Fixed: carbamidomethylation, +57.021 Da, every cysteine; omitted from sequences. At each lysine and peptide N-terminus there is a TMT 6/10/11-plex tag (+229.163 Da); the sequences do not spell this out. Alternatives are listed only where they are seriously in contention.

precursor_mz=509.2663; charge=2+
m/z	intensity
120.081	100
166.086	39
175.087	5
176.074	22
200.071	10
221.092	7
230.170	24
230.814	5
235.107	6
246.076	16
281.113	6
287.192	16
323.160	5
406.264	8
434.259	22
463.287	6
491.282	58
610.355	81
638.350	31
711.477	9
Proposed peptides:
* GFGFVDF [0.99]
Elemental formula: C48[13C]4H69N8[15N]O12 | Backbone bonds with an ion: 6 of 6 | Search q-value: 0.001 | Neutral mass: 1016.518 Da | Peptide ends: one end was not made by the enzyme | Order not shown by the fragments: none
Peak assignments: 120.08: immonium F, 166.09: y1+, 230.17: tag ion, 281.11: y2+, 287.19: b1+, 406.26: a2+, 434.26: b2+, 463.29: a3+, 491.28: b3+, 610.36: a4+, 638.35: b4+

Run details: The sample under study is from Mus musculus. Sample details: material: liver. Enzyme used for proteolysis: trypsin. The data come from Q Exactive HF.